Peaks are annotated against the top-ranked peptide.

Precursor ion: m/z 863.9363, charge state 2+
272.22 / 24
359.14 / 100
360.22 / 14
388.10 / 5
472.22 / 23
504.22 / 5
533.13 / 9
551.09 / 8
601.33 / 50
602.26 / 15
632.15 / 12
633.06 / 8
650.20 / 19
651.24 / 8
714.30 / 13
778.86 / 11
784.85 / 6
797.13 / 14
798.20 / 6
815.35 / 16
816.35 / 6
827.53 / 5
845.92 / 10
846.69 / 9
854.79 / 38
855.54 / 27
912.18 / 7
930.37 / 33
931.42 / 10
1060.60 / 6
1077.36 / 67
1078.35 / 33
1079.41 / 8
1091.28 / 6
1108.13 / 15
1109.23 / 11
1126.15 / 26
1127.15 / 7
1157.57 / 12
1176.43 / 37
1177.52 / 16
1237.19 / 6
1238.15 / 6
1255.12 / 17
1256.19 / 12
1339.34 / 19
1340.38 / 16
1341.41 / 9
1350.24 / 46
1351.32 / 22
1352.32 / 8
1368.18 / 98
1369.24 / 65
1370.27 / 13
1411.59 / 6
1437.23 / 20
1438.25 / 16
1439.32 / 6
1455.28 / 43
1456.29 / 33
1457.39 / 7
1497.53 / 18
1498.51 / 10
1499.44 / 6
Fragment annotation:
ion	m/z
y_2	272.22
y_3	359.14
y_3 M+1	360.22
b_4	388.10
y_4	472.22
b_5-H2O	533.13
b_5	551.09
y_5	601.33
y_5 M+1	602.26
b_6-H2O	632.15
b_6	650.20
b_6 M+1	651.24
y_6	714.30
b_7	797.13
y_7	815.35
y_7 M+1	816.35
prec-H2O++	854.79
b_8	912.18
y_8	930.37
y_8 M+1	931.42
y_9	1077.36
y_9 M+1	1078.35
b_10	1126.15
b_10 M+1	1127.15
y_10	1176.43
y_10 M+1	1177.52
b_11-H2O	1237.19
b_11-H2O M+1	1238.15
y_11	1339.34
y_11 M+1	1340.38
b_13	1455.28
b_13 M+1	1456.29
y_13	1497.53
y_13 M+1	1498.51
ID: TQSAYVFDTIELSPR [0.99]
Modifications: none; Molecular formula: C77H119N19O26; Theoretical neutral mass: 1725.8574 Da

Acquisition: Enzyme used for proteolysis: trypsin. Source instrument: LTQ Orbitrap. Expect fragment mass errors of up to 0.5 m/z.